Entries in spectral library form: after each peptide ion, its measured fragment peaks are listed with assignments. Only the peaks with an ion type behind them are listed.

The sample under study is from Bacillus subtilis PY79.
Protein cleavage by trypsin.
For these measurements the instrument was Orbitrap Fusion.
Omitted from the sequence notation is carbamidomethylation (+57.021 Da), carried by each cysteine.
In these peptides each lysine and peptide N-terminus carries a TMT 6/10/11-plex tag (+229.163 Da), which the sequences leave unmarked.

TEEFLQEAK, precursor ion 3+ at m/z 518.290
120.08 20 immonium F
230.17 55 whole tag
376.28 100 y(1)
447.31 43 y(2)
460.26 10 b(2)
561.31 9 a(3)
576.36 23 y(3)
589.31 60 b(3)
686.41 9 y(4)-H2O
687.39 12 y(4)-NH3
704.42 8 y(4)
708.38 21 a(4)
736.37 63 b(4)
849.46 13 b(5)
P(correct): 0.90

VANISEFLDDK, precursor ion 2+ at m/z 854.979
120.08 13 immonium F
230.17 100 whole tag
301.24 17 a(1)
329.24 20 b(1)
376.28 45 y(1)
400.28 17 b(2)
486.32 6 a(3)
491.30 20 y(2)
514.32 31 b(3)
599.41 8 a(4)
606.33 7 y(3)
627.40 7 b(4)
714.44 10 b(5)
719.42 7 y(4)
815.48 5 a(6)
843.48 13 b(6)
866.48 7 y(5)
962.55 5 a(7)
990.55 7 b(7)
1082.56 11 y(7)
1218.66 6 b(9)
P(correct): 0.99

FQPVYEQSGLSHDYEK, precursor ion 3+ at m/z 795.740
110.07 20 immonium H
136.08 16 immonium Y
230.17 100 whole tag
376.28 42 y(1)
377.24 15 b(1)
505.30 42 b(2)
668.38 44 y(3)
701.42 40 b(4)
783.41 37 y(4)
864.48 22 b(5)
993.53 20 b(6)
P(correct): 0.99

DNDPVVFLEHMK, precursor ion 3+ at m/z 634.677
110.07 23 immonium H
120.08 28 immonium F
230.17 33 whole tag
249.10 5 internal EH-H2O
267.11 4 internal EH
345.20 5 b(1)
376.28 48 y(1)
459.24 9 b(2)
507.32 59 y(2)
574.27 100 b(3)
644.38 59 y(3)
671.32 44 b(4)
742.40 23 a(5)
755.41 13 y(4)-H2O
770.39 83 b(5)
773.42 25 y(4)
841.46 10 a(6)
869.46 57 b(6)
886.50 16 y(5)
988.53 5 a(7)
1016.53 22 b(7)
1033.57 17 y(6)
1129.61 6 b(8)
1132.64 5 y(7)
1258.66 8 b(9)
P(correct): 0.99

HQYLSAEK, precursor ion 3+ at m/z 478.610
101.07 6 immonium Q
110.07 7 immonium H
136.08 34 immonium Y
230.17 45 whole tag
339.24 10 a(1)
367.23 50 b(1)
376.28 35 y(1)
467.29 14 a(2)
487.31 7 y(2)-H2O
495.29 100 b(2)
505.32 25 y(2)
576.36 20 y(3)
630.36 43 a(3)
641.32 3 b(3)-NH3
645.38 4 y(4)-H2O
658.35 35 b(3)
663.39 46 y(4)
771.44 2 b(4)
776.47 8 y(5)
840.46 5 b(5)-H2O
P(correct): 0.99